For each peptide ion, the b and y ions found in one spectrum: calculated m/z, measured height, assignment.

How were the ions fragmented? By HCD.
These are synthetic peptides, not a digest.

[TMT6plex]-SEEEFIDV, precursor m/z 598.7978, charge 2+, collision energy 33
118.0863; 9 = y1
233.1132; 36 = y2
317.2022; 2 = b1
346.1973; 2 = y3
446.2448; 4 = b2
575.2874; 11 = b3
704.3300; 78 = b4
851.3984; 100 = b5
964.4825; 20 = b6
1079.5094; 13 = b7

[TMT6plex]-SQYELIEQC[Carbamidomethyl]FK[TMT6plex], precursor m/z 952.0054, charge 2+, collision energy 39
317.2022; 38 = b1
376.2757; 49 = y1
445.2608; 52 = b2
523.3442; 29 = y2
608.3242; 31 = b3
683.3748; 33 = y3
737.3668; 100 = b4
811.4333; 25 = y4
850.4508; 70 = b5
940.4760; 32 = y5
963.5349; 32 = b6
1053.5601; 14 = y6
1092.5775; 19 = b7
1166.6440; 8 = y7
1220.6360; 7 = b8
1295.6866; 5 = y8
1380.6666; 3 = b9
1458.7500; 3 = y9

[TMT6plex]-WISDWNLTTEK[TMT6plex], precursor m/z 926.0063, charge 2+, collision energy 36
376.2757; 50 = y1
416.2495; 81 = b1
505.3183; 18 = y2
529.3336; 44 = b2
606.3660; 34 = y3
616.3656; 18 = b3
707.4137; 44 = y4
731.3926; 100 = b4
820.4977; 19 = y5
917.4719; 46 = b5
934.5406; 28 = y6
1031.5148; 31 = b6
1120.6200; 52 = y7
1144.5989; 20 = b7
1235.6470; 10 = y8
1245.6465; 9 = b8
1322.6790; 43 = y9
1435.7631; 26 = y10
1475.7368; 5 = b10

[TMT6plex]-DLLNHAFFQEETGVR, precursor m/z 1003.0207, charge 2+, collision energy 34
175.1190; 42 = y1
345.1971; 100 = b1
432.2565; 34 = y4
458.2812; 61 = b2
520.7900; 16 = b7^2+
561.2991; 26 = y5
571.3653; 56 = b3
685.4082; 71 = b4
818.4003; 16 = y7
822.4671; 55 = b5
830.9257; 10 = y14^2+
837.9199; 13 = b12^2+
893.5042; 33 = b6
965.4687; 28 = y8
1040.5726; 22 = b7
1112.5371; 52 = y9
1183.5742; 69 = y10
1315.6996; 25 = b9
1320.6332; 53 = y11
1434.6760; 43 = y12
1547.7601; 22 = y13
1660.8442; 21 = y14

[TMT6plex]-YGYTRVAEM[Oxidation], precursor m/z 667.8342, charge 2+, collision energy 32
166.0532; 13 = y1
295.0958; 4 = y2
366.1329; 3 = y3
393.2336; 15 = b1
435.7372; 24 = b5^2+
450.2550; 7 = b2
485.2714; 4 = b6^2+
520.7900; 12 = b7^2+
585.3113; 100 = b8^2+
613.3184; 24 = b3
621.3025; 2 = y5
714.3660; 9 = b4
722.3502; 3 = y6
885.4135; 3 = y7
942.4349; 11 = y8
1040.5726; 1 = b7
1169.6152; 3 = b8

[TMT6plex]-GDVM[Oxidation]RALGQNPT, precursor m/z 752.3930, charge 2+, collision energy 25
217.1183; 66 = y2
287.1917; 6 = b1
331.1612; 18 = y3
402.2186; 65 = b2
438.2340; 3 = b6^2+
494.7760; 8 = b7^2+
501.2870; 9 = b3
516.2413; 5 = y5
587.3160; 14 = b9^2+
629.3253; 3 = y6
644.3375; 100 = b10^2+
692.8639; 24 = b11^2+
700.3624; 6 = y7
875.4606; 4 = b6
988.5447; 4 = b7
1102.5674; 22 = y10
1173.6248; 8 = b9
1287.6677; 12 = b10

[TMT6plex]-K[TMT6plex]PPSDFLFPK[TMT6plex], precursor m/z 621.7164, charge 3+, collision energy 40
237.1679; 8 = y2^2+
294.2177; 10 = b1^2+
342.7441; 4 = b2^2+
376.2757; 28 = y1
434.7865; 4 = b4^2+
473.3285; 92 = y2
492.2999; 100 = b5^2+
565.8342; 25 = b6^2+
587.4281; 33 = b1
620.3969; 22 = y3
622.3762; 21 = b7^2+
638.8606; 9 = y9^2+
695.9104; 2 = b8^2+
733.4810; 5 = y4
880.5494; 7 = y5
983.5926; 8 = b5
995.5764; 1 = y6
1082.6084; 2 = y7
1130.6610; 5 = b6
1179.6611; 2 = y8
1243.7451; 3 = b7
1276.7139; 7 = y9
1390.8135; 2 = b8

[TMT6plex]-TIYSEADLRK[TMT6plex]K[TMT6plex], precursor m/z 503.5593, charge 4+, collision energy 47
331.2179; 96 = b1
334.9111; 100 = y4^3+
367.2704; 32 = y2^2+
376.2757; 57 = y1
444.3019; 75 = b2
501.8630; 34 = y4^2+
594.8951; 7 = y6^2+
607.3653; 29 = b3
694.3973; 28 = b4
702.9324; 13 = y8^2+
784.4641; 19 = y9^2+
823.4399; 12 = b5
1009.5040; 15 = b7

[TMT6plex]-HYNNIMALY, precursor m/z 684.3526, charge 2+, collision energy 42
182.0812; 6 = y1
295.1652; 4 = y2
367.2291; 31 = b1
379.6928; 100 = b4^2+
436.2348; 12 = b5^2+
530.2924; 16 = b2
644.3354; 20 = b3
758.3783; 79 = b4
871.4623; 16 = b5
1002.5029; 7 = b6
1073.5399; 1 = b7